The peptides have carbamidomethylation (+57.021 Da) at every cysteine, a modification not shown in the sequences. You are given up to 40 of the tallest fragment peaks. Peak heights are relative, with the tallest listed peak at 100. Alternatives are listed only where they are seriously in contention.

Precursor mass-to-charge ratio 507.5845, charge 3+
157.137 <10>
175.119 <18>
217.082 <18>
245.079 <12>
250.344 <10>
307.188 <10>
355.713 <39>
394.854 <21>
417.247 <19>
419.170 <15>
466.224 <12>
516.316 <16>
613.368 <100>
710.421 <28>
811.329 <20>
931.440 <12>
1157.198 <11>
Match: DEDKHDAPPVIER, firm
Calculated monoisotopic mass: 1519.7267 Da
Intensity explained: 76%
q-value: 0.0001
Order not fixed by the main ion series: D1-E2, D3-A7, I11-E12
Peak identities: 175.119 = y1, 217.082 = a2, 245.079 = b2, 307.188 = y5^2, 355.713 = y6^2, 417.247 = y3, 516.316 = y4, 613.368 = y5, 710.421 = y6, 811.329 = b7

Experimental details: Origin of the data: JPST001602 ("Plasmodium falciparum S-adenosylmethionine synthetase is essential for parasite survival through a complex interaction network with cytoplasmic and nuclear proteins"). Digestion: trypsin. For these spectra the fragmentation method was HCD.